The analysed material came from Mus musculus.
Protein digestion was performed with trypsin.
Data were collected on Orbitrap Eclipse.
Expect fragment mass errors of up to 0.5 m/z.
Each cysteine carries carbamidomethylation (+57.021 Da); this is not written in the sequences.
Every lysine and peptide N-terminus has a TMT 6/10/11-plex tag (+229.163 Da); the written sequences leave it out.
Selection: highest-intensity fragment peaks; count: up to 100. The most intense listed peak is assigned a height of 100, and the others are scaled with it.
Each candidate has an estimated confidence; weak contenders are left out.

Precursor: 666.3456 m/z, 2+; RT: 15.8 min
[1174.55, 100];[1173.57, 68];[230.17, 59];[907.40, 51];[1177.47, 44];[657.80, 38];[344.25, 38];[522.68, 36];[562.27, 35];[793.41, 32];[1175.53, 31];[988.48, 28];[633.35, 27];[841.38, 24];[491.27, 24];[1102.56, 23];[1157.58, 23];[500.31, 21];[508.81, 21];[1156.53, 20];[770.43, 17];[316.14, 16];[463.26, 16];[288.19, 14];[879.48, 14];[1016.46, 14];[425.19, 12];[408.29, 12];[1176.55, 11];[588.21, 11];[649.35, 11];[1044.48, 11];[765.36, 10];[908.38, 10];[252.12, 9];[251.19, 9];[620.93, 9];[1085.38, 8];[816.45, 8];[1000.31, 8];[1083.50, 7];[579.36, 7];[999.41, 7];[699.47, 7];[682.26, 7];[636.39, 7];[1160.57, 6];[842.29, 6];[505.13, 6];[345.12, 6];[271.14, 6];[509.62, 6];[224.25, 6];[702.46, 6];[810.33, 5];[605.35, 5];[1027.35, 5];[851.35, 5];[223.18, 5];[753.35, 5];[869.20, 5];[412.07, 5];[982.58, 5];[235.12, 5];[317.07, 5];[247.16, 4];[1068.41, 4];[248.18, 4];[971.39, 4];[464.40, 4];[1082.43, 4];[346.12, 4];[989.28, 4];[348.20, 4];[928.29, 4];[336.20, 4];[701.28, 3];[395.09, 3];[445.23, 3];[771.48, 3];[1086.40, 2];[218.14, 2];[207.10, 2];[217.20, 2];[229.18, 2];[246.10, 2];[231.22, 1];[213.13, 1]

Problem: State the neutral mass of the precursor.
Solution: 1330.677 Da, which is the difference m/z − 1.00728 multiplied by 2.

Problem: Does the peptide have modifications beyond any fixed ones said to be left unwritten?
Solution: No, there is none to report.

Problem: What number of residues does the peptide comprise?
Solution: Number of residues: 9.

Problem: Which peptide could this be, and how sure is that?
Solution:
- NFAACNHLR, probability 99%

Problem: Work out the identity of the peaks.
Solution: y2-NH3 271.14, y2 288.19, a1 316.14, b1 344.25, y3-NH3 408.29, y3 425.19, a2 463.26, b2 491.27, b7 2+ 522.68, b3 562.27, a4 605.35, b4 633.35, parent-H2O 2+ 657.80, y5-NH3 682.26, y5 699.47, y6-NH3 753.35, a5 765.36, y6 770.43, y6 13C 771.48, b5 793.41, y7 841.38, y7 13C 842.29, a6 879.48, b6 907.40, b6 13C 908.38, y8-NH3 971.39, y8 988.48, a7 1016.46, b7 1044.48, b8 1157.58